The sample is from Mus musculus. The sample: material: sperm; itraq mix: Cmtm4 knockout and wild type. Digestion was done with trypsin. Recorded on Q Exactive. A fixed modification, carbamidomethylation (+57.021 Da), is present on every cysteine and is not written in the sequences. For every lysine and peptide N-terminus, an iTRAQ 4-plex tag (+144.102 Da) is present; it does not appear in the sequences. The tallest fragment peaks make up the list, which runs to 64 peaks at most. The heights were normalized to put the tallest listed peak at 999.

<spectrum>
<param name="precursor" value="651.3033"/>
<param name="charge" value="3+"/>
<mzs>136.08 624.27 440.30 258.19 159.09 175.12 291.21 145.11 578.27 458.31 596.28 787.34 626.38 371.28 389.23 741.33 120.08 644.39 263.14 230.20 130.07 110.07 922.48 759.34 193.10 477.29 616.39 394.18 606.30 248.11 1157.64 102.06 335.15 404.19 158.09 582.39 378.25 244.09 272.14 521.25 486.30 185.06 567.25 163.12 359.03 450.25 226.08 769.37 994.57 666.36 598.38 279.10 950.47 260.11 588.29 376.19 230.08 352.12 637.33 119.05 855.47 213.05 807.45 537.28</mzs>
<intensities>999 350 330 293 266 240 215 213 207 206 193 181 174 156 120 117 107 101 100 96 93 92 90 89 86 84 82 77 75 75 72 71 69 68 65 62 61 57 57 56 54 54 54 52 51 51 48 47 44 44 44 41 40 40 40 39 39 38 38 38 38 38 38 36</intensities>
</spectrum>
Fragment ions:
- 175.12: y1 +R
- 404.19: y3 +S(fo)N
- 567.25: y4 +Y
- 624.27: y5 +G
- 787.34: y6 +Y
- 258.19: b1 +L
- 371.28: b2 +I
- 458.31: b3 +S
- 644.39: b4 +W
- 807.45: b5 +Y
- 922.48: b6 +D
- 158.09: y1-NH3
- 272.14: y2-NH3
- 440.30: b3-H2O
- 626.38: b4-H2O
- 230.20: a1
- 616.39: a4
- 226.08: NE-H2O internal
- 230.08: DN internal
- 244.09: NE internal
- 279.10: YD internal
- 102.06: immonium E
- 136.08: immonium Y
- 159.09: immonium W
- 145.11: intact tag
Ranking: {"LISWYDNEYGYS(fo)NR": 0.90}
Formula: C86[13C]3H122N21[15N]O28; Theoretical neutral mass: 1950.8870 Da; Backbone bonds with an ion: 11 of 13; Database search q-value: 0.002; Precursor neutral mass: 1950.888 Da; Order taken from the database: N7-E8, S12-N13